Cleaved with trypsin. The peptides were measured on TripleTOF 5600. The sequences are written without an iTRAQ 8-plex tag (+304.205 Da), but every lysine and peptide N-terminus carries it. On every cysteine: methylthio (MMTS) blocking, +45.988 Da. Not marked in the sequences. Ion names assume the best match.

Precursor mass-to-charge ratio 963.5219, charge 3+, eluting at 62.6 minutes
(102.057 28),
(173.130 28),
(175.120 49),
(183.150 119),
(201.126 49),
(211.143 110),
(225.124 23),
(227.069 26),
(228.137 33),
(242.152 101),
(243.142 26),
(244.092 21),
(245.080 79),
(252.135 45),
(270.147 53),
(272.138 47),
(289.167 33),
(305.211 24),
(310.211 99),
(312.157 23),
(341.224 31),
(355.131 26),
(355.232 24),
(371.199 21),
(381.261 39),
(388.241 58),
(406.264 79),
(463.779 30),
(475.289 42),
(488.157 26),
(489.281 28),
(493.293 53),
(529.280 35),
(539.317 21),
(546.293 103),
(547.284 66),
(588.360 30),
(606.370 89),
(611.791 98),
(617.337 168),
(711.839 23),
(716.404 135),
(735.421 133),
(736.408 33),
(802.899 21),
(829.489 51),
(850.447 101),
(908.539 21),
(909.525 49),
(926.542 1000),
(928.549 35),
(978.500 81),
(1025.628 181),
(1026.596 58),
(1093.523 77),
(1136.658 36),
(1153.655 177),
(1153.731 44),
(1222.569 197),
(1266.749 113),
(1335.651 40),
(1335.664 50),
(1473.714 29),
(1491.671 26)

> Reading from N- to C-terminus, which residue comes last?
Arginine, R.

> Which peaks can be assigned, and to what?
175.120 y1 +R, 289.167 y2 +N, 489.281 y4 +TV, 546.293 y5 +G, 617.337 y6 +A, 716.404 y7 +V, 829.489 y8 +L, 926.542 y9 +P, 463.779 y9++, 1025.628 y10 +V, 1153.655 y11 +Q, 1266.749 y12 +L, 406.264 b1 +T, 493.293 b2 +S, 606.370 b3 +I, 735.421 b4 +E, 850.447 b5 +D, 978.500 b6 +Q, 1093.523 b7 +D, 1222.569 b8 +E, 1335.664 b9 +L, 272.138 y2-NH3, 371.199 y3-NH3, 529.280 y5-NH3, 908.539 y9-H2O, 909.525 y9-NH3, 1136.658 y11-NH3, 475.289 b2-H2O, 588.360 b3-H2O, 183.150 internal PL-CO, 211.143 internal PL, 228.137 internal QV, 242.152 internal LQ, 244.092 internal DQ, 310.211 internal VPL, 355.232 internal LLQ, 539.317 internal PLVAGT, 305.211 intact tag

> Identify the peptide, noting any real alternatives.
  TSIEDQDELSSLLQVPLVAGTVNR, firm

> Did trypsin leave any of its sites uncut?
No site was missed.

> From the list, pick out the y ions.
y1, y2, y4, y5, y6, y7, y8, y9, y10, y11 and y12.

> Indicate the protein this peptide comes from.
Eukaryotic translation initiation factor 6 (EIF6, P56537), residues 165 to 188.